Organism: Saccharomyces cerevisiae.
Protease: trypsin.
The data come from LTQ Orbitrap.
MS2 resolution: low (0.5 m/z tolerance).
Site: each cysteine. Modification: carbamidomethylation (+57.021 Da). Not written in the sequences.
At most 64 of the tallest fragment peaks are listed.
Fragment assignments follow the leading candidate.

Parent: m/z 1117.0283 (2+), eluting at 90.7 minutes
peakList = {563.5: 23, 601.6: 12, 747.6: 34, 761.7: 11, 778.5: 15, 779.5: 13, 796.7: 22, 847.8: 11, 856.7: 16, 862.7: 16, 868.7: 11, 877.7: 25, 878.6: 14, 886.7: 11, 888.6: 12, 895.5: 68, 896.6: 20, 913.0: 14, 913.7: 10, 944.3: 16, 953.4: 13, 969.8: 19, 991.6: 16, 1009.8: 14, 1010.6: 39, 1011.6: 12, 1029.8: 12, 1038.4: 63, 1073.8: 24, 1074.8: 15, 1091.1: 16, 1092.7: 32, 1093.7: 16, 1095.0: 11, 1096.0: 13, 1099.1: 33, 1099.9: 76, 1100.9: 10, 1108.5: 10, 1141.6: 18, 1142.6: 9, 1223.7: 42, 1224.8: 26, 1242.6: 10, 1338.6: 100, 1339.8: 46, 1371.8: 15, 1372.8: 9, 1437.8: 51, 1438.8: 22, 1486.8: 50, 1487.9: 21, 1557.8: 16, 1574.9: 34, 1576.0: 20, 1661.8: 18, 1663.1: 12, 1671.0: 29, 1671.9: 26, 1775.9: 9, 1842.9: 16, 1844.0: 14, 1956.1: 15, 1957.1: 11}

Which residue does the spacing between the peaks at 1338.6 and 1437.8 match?
The separation is 99.2, consistent with valine (V) at residue mass 99.1.

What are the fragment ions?
563.5 y5 | 747.6 y7 +AI | 862.7 y8 +D | 991.6 y9 +E | 1092.7 y10 +T | 1223.7 y11 +M | 1338.6 y12 +D | 1437.8 y13 +V | 1574.9 y14 +H | 1661.8 y15 +S | 1775.9 y16 +N | 888.6 y16++ | 1009.8 y18++ +LE | 1038.4 y19++ +G | 1073.8 y20++ +A | 895.5 b9 | 1010.6 b10 +D | 1141.6 b11 +M | 1242.6 b12 +T | 1371.8 b13 +E | 1486.8 b14 +D | 1557.8 b15 +A | 1671.0 b16 +I | 886.7 b17++ +T | 1842.9 b18 +A | 1956.1 b19 +L | 778.5 b8-H2O | 896.6 b9 iso1 | 1011.6 b10 iso1 | 1093.7 y10 iso1 | 1142.6 b11 iso1 | 1224.8 y11 iso1 | 1339.8 y12 iso1 | 1372.8 b13 iso1 | 1438.8 y13 iso1 | 1487.9 b14 iso1 | 1576.0 y14 iso1 | 1671.9 b16 iso1 | 1844.0 b18 iso1 | 1957.1 b19 iso1

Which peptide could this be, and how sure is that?
SAGLENSHVDMTEDAITALMK - 99%

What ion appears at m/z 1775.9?
That peak, m/z 1775.9, is y16: the last 16 residues (NSHVDMTEDAITALMK), charge 1+.

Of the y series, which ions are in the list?
y5, y7, y8, y9, y10, y11, y12, y13, y14, y15, y16, y18, y19 and y20.

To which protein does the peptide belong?
Lon protease homolog, mitochondrial (PIM1, P36775), residues 791 to 811.